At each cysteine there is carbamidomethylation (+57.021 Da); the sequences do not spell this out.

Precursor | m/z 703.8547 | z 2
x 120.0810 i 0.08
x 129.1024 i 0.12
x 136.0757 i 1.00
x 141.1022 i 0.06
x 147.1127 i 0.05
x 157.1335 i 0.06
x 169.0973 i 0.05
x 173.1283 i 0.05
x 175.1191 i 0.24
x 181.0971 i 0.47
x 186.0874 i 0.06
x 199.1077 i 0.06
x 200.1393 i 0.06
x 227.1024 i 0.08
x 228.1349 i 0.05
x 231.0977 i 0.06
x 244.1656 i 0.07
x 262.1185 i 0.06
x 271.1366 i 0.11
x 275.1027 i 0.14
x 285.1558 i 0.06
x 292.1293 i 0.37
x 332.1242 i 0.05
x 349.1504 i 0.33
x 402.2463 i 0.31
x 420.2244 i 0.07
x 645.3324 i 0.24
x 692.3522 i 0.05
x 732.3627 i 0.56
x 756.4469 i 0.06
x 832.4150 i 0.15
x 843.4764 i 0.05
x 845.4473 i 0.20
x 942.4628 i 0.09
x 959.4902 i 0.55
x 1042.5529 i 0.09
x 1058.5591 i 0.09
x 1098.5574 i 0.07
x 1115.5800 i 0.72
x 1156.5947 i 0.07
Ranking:
1) YQGVNLSGADLNR [99%]
Elemental formula: C59H95N19O21
Theoretical neutral mass: 1405.6950 Da
Error: -0.1 ppm
Explained intensity: 73%
Backbone bonds with an ion: 8 of 12
Observed mass: 1405.695 Da
Stretches of unproven order: Y1-Q2, G8-D10, L11-N12
What each peak is:
y1 175.1191
y3 402.2463
y6 645.3324
y7 732.3627
y8 845.4473
y9 959.4902
y10 1058.5591
y11 1115.5800
b2 292.1293
b3 349.1504
y9-NH3 942.4628
y11-NH3 1098.5574
b2-NH3 275.1027
b3-NH3 332.1242
int QG 186.0874
int NL-CO 200.1393
int NL 228.1349
int QGV 285.1558
immonium Y 136.0757

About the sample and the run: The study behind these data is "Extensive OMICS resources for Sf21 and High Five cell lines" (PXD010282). Species in the dataset: Spodoptera frugiperda and Trichoplusia ni. Conditions of this sample: strain: Sf21; material: cells; extract: tryptic peptides, high pH reversed-phase prefractionated; method: MaxQuant Andromeda peak list, HCD FTMS. Digest: trypsin. Where isotope peaks gave a fragment's charge, it was converted to its singly charged m/z.